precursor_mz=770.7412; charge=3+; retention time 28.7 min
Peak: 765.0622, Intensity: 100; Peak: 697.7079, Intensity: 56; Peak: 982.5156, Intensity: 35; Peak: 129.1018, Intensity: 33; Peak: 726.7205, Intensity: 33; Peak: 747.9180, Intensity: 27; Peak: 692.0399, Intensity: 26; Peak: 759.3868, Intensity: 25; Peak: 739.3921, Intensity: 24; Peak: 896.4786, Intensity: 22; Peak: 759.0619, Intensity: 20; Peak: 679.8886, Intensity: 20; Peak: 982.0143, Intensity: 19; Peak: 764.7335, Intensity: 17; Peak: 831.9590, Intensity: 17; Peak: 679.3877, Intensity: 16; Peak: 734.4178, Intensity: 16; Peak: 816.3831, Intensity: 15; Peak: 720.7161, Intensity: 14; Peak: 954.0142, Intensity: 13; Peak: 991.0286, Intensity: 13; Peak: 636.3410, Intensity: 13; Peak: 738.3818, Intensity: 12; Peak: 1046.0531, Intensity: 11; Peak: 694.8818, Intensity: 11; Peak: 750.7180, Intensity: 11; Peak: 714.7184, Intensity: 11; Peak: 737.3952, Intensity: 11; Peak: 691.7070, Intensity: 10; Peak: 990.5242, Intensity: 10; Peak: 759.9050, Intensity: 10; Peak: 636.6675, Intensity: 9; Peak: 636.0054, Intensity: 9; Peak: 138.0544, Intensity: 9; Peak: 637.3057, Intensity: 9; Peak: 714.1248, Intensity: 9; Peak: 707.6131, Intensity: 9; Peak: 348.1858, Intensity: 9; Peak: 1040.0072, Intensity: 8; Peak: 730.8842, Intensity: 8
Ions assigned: y3 348.19, b11++ 679.39, b11++ isotope 679.89, b12-NH3++ 739.39, b12++ 747.92, precursor-H2O+++ 764.73, precursor-NH3+++ 765.06, y8 816.38, b14++ 831.96, b15++ 896.48, b17++ 982.01, b17++ isotope 982.52, b18++ 1046.05
Likeliest peptide: QRTPKIQVYSRHPAENGKSN
Confidence in the match: 90%
Modifications: none; Calculated monoisotopic mass: 2309.1989 Da; Precursor mass error: +1.3 ppm; Intensity explained: 44%; Bond coverage: 6 of 19; From protein: Beta-2-microglobulin (B2M, P61769); Residues: 22-41; Taxon: Homo sapiens; Residues the ladder does not order: Q1-R11, P13-A14, N16-G17, S19-N20

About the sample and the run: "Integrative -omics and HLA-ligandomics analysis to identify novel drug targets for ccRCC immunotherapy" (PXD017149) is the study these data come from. Sample from Homo sapiens. Sample details: material: tumor tissue; clinical group: clear cell renal cell carcinoma; extract: HLA class II peptides (Tü39 and L243 immunoprecipitation). Which protease was used? None; the peptides were measured undigested. How were the spectra acquired? On LTQ Orbitrap, using HCD.